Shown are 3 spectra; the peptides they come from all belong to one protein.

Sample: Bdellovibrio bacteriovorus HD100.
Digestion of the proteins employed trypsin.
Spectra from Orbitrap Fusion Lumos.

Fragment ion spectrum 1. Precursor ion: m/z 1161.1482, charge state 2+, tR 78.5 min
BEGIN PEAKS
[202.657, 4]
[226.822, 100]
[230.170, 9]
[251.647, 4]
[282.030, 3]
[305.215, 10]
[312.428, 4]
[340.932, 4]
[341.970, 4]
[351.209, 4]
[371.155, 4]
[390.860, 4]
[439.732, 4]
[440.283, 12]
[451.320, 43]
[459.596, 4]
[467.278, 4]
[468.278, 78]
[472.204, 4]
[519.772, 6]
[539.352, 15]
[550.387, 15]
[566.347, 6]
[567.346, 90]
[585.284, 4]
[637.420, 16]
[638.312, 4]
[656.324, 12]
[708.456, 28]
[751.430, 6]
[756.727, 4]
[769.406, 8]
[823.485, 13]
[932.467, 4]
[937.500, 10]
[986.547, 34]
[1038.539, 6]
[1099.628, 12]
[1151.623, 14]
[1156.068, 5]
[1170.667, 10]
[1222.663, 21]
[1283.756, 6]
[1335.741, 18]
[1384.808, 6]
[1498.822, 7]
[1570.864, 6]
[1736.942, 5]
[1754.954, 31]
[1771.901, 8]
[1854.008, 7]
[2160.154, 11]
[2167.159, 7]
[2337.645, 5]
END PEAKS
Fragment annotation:
451.32 y(1)+ +K(tmtpro)
550.39 y(2)+ +V
637.42 y(3)+ +S
708.46 y(4)+ +A
823.49 y(5)+ +D
986.55 y(6)+ +Y
1099.63 y(7)+ +I
1170.67 y(8)+ +A
1283.76 y(9)+ +L
1384.81 y(10)+ +T
1570.86 y(12)+ +GE
1754.95 y(14)+ +PS
1854.01 y(15)+ +V
468.28 b(1)+ +(tmtpro)-Y
567.35 b(2)+ +V
751.43 b(4)+ +PS
937.50 b(6)+ +GE
1038.54 b(7)+ +T
1151.62 b(8)+ +L
1222.66 b(9)+ +A
1335.74 b(10)+ +I
1498.82 b(11)+ +Y
1771.90 b(14)+ +DAS
1736.94 y(14)-H2O+
440.28 a(1)+
539.35 a(2)+
371.16 PSGE internal
472.20 PSGET internal
585.28 PSGETL internal
305.22 tag ion
Match: (tmtpro)-YVPSGETLAIYDASVK(tmtpro)
Match confidence: near certain, 99%
Other contenders: nothing close

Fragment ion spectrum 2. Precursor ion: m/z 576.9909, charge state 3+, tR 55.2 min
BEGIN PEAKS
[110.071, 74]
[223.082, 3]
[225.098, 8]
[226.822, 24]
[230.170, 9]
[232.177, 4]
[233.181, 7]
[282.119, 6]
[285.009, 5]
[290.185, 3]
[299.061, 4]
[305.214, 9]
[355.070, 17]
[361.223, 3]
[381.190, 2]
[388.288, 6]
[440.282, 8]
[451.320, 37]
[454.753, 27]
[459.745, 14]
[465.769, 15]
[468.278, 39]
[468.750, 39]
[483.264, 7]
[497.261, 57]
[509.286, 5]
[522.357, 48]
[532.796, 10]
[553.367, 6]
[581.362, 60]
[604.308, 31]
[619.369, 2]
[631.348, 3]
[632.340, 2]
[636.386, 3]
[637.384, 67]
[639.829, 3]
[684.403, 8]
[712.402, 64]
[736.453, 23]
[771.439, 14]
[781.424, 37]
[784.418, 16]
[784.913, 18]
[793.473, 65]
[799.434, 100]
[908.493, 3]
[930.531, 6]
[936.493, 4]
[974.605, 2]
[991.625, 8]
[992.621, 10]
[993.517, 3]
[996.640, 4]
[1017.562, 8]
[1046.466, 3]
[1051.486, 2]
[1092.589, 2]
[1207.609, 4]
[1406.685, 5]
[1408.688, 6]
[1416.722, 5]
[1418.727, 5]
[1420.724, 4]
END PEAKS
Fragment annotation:
451.32 y(1)+ +K(tmtpro)
522.36 y(2)+ +A
637.38 y(3)+ +D
736.45 y(4)+ +V
793.47 y(5)+ +G
930.53 y(6)+ +H
465.77 y(6)++
1017.56 y(7)+ +S
509.29 y(7)++
631.35 y(9)++ +LM
468.28 b(1)+ +(tmtpro)-Y
581.36 b(2)+ +L
712.40 b(3)+ +M
799.43 b(4)+ +S
936.49 b(5)+ +H
468.75 b(5)++
993.52 b(6)+ +G
497.26 b(6)++
1092.59 b(7)+ +V
1207.61 b(8)+ +D
604.31 b(8)++
639.83 b(9)++ +A
619.37 y(3)-H2O+
781.42 b(4)-H2O+
459.75 b(5)-H2O++
440.28 a(1)+
553.37 a(2)+
684.40 a(3)+
771.44 a(4)+
908.49 a(5)+
225.10 SH internal
282.12 SHG internal
381.19 SHGV internal
110.07 Imm-H
305.21 tag ion
Match: (tmtpro)-YLMSHGVDAK(tmtpro)
Match confidence: near certain, 99%
Other contenders: nothing close

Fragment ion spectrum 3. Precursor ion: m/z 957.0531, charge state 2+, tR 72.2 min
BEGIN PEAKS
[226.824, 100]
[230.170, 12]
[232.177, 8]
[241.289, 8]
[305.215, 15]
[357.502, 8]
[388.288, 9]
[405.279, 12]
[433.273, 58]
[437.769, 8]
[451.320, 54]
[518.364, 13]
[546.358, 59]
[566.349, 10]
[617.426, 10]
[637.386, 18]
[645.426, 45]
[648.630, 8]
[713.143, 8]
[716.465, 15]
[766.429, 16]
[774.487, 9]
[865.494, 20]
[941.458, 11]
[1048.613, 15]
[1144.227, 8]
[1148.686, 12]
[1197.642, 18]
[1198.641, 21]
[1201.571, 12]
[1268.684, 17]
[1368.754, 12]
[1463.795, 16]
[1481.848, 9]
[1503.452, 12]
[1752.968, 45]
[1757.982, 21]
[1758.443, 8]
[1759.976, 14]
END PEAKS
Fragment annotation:
451.32 y(1)+ +K(tmtpro)
566.35 y(2)+ +D
637.39 y(3)+ +A
766.43 y(4)+ +E
865.49 y(5)+ +V
1197.64 y(8)+ +GFQ
1268.68 y(9)+ +A
433.27 b(1)+ +(tmtpro)-Q
546.36 b(2)+ +L
645.43 b(3)+ +V
716.47 b(4)+ +A
1048.61 b(7)+ +GFQ
1463.80 y(11)-NH3+
405.28 a(1)+
518.36 a(2)+
617.43 a(3)+
305.22 tag ion
1198.64 y(8)+ isotope
Match: (tmtpro)-QLVAGFQVEADK(tmtpro)
Match confidence: near certain, 99%
Other contenders: nothing close

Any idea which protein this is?
Aconitate hydratase (acnA, Q6MIH9).

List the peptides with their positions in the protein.
QLVAGFQVEADK (397-408), YLMSHGVDAK (695-704), YVPSGETLAIYDASVK (744-759).

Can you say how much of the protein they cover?
4% coverage, from 38 of 894 residues.